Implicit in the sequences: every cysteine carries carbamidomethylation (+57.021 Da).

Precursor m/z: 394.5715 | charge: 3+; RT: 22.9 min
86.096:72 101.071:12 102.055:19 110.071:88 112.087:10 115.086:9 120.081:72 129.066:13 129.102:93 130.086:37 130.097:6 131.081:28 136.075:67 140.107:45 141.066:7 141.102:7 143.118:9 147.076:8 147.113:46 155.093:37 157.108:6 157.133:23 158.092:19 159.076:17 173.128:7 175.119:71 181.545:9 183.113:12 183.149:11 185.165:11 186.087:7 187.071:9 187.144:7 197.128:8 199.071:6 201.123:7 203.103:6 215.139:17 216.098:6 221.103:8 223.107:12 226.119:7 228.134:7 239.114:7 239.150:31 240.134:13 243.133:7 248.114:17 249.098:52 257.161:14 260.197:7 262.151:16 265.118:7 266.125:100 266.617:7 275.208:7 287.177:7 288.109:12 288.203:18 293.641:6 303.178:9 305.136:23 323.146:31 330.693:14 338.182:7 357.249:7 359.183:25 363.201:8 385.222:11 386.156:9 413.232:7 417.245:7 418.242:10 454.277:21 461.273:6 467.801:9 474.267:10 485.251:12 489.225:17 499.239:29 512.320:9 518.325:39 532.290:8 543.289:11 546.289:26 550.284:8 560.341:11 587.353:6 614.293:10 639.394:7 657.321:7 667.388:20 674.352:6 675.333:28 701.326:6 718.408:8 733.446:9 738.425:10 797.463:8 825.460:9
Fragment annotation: 147.11: y1 +K | 260.20: y2 +I | 357.25: y3 +P | 512.32: y9++ | 159.08: b2 +SA | 825.46: b8 | 413.23: b8++ | 129.10: y1-H2O | 130.09: y1-NH3 | 141.07: b2-H2O | 131.08: a2 | 797.46: a8 | 86.10: L/I immonium | 112.09: R-NH3 immonium
ID: SAK[Propionyl]RPSAAPIK (0.35); anything else (0.65)

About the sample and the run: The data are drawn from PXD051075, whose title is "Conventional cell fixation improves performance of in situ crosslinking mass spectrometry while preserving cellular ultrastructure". Organisms in this study: Escherichia coli and Homo sapiens. Conditions of this sample: strain: A549; material: cells; treatment: no fixation; dose: 1 mM labeling reagent; time: 30 min labeling; medium: Ham's F-12K with 10% FBS. Proteolysis: trypsin. Mass spectrometer Orbitrap Eclipse, fragmentation HCD.